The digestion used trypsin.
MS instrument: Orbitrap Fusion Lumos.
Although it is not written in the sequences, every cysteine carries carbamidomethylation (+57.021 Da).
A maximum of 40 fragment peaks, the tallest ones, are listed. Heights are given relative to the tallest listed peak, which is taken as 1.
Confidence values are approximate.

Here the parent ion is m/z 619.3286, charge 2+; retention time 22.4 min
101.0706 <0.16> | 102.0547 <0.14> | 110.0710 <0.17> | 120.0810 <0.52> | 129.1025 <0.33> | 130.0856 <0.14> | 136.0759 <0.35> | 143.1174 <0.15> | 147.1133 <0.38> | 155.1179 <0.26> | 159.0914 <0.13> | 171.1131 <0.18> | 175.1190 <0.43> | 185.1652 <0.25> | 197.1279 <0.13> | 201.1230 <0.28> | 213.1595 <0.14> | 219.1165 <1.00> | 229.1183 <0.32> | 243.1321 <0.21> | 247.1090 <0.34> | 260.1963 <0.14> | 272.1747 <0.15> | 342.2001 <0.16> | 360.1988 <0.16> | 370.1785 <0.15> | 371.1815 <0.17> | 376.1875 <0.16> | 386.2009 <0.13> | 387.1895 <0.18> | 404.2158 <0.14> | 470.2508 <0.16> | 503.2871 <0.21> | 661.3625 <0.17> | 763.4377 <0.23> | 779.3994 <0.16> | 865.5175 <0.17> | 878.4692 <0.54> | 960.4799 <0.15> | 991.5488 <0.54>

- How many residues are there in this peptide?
  10 amino acid residues.

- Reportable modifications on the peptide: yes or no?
  Yes, the peptide bears oxidation on M1.

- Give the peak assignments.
  147.1133,y1+
404.2158,y3+
503.2871,y4+
763.4377,y6+
878.4692,y7+
991.5488,y8+
247.1090,b2+
360.1988,b3+
129.1025,y1-H2O+
130.0856,y1-NH3+
386.2009,y3-H2O+
387.1895,y3-NH3+
219.1165,a2+
185.1652,int VL-CO
201.1230,int LD-CO
213.1595,int VL
229.1183,int LD
376.1875,int LDF
101.0706,imm(Q)
102.0547,imm(E)
120.0810,imm(F)

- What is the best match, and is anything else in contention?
  1. M[Oxidation]VLDFLVQEK (confidence 99%)